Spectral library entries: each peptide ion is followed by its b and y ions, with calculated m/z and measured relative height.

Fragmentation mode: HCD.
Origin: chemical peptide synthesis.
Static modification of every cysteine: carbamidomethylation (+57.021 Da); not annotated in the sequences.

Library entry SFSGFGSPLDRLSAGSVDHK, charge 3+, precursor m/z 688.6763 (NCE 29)
147.113 143 y1
235.108 404 b2
284.172 428 y2
322.140 119 b3
379.161 48 b4
399.199 48 y3
526.230 24 b5
535.291 71 y10 2+
642.321 71 y6
697.873 333 y13 2+
741.389 166 y14 2+
769.900 785 y15 2+
800.390 71 y8
833.415 48 b17 2+
843.434 262 y16 2+
871.945 428 y17 2+
915.461 999 y18 2+
1069.575 48 y10
1479.723 24 b15

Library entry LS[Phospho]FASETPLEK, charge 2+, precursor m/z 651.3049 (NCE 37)
147.113 140 y1
276.155 180 y2
281.090 60 b2
389.239 60 y3
486.292 999 y4
587.340 260 y5
716.383 90 y6
803.415 340 y7
874.452 230 y8
1021.520 30 y9

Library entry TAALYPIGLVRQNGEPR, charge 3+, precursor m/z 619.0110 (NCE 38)
173.092 659 b2
175.119 330 y1
244.129 589 b3
272.172 819 y2
357.213 70 b4
458.236 30 y4
563.310 170 y10 2+
572.279 40 y5
619.852 90 y11 2+
668.378 999 y12 2+
700.337 40 y6
749.910 509 y13 2+
806.452 260 y14 2+
841.970 370 y15 2+
856.438 40 y7
877.489 60 y16 2+

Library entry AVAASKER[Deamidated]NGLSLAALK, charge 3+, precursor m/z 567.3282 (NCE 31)
147.113 100 y1
171.113 749 b2
242.150 190 b3
260.197 120 y2
313.187 30 b4
331.234 110 y3
402.271 100 y4
515.355 60 y5
602.387 240 y6
650.883 80 y12 2+
685.375 10 b14 2+
694.399 230 y13 2+
715.471 50 y7
729.917 250 y14 2+
765.436 999 y15 2+
772.493 130 y8
814.970 20 y16 2+
886.536 210 y9
928.485 10 b9
1043.621 40 y10
1172.663 60 y11

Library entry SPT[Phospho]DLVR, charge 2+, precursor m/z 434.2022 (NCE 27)
175.119 140 y1
185.092 290 b2
274.187 110 y2
366.106 30 b3
387.271 200 y3
390.686 999 y6 2+
481.133 60 b4
502.298 360 y4
594.217 20 b5
683.312 50 y5
780.365 10 y6

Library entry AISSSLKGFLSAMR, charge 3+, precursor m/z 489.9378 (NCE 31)
175.119 80 y1
185.128 170 b2
272.160 10 b3
306.159 10 y2
377.197 40 y3
455.252 140 y8 2+
464.229 160 y4
511.794 40 y9 2+
546.308 60 b11 2+
555.310 110 y10 2+
577.313 90 y5
598.826 110 y11 2+
642.342 999 y12 2+
698.884 10 y13 2+
724.381 70 y6
781.403 509 y7
891.493 10 b9
909.497 170 y8
1022.582 30 y9
1091.609 20 b11

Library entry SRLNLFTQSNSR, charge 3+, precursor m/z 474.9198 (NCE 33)
175.119 160 y1
236.137 20 b4 2+
244.140 40 b2
262.151 60 y2
292.679 20 b5 2+
296.146 10 y5 2+
346.670 10 y6 2+
376.194 130 y3
416.737 110 b7 2+
463.226 849 y4
471.267 589 b4
584.352 999 b5
591.284 440 y5
692.332 759 y6
731.420 270 b6
832.468 50 b7
839.401 50 y7
960.526 10 b8